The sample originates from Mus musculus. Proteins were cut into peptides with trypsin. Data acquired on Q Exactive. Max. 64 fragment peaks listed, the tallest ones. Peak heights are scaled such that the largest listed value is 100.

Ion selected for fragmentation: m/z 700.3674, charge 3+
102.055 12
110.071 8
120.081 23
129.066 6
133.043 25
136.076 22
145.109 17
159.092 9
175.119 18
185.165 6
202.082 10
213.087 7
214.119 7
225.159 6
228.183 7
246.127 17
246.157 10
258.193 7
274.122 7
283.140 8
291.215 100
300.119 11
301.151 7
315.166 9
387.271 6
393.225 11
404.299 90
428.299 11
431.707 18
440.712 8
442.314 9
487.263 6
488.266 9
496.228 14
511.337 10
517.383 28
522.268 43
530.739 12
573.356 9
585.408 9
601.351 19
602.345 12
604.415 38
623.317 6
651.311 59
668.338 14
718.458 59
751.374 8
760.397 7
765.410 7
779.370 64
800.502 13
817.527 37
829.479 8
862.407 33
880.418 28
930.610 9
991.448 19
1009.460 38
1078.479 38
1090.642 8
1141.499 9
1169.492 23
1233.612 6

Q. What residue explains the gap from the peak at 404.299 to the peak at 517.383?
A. The residue matching the gap of 113.084 is leucine or isoleucine (L/I), residue mass 113.084.

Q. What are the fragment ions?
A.
| m/z | ion |
|---|---|
| 291.215 | y1 |
| 404.299 | y2 |
| 517.383 | y3 |
| 604.415 | y4 |
| 718.458 | y5 |
| 817.527 | y6 |
| 930.610 | y7 |
| 1090.642 | y8 |
| 246.157 | b1 |
| 393.225 | b2 |
| 522.268 | b3 |
| 651.311 | b4 |
| 779.370 | b5 |
| 880.418 | b6 |
| 1009.460 | b7 |
| 1169.492 | b8 |
| 387.271 | y2-NH3 |
| 800.502 | y6-NH3 |
| 862.407 | b6-H2O |
| 991.448 | b7-H2O |
| 623.317 | a4 |
| 751.374 | a5 |
| 1141.499 | a8 |
| 202.082 | int(NS) |
| 214.119 | int(VN) |
| 246.127 | int(C(cam)I-CO) |
| 274.122 | int(C(cam)I) |
| 283.140 | int(VNS-H2O) |
| 301.151 | int(VNS) |
| 315.166 | int(NSL) |
| 102.055 | E immonium |
| 120.081 | F immonium |
| 133.043 | C(cam) immonium |
| 145.109 | whole tag |

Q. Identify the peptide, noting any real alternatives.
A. (itraq4)-TFEEQTEC(cam)IVNSLLK(itraq4), confident, 99%

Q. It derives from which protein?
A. Bcl-2-like protein 15 (Bcl2l15, Q08ED0), residues 9 to 23.

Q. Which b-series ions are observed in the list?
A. b1, b2, b3, b4, b5, b6, b7 and b8.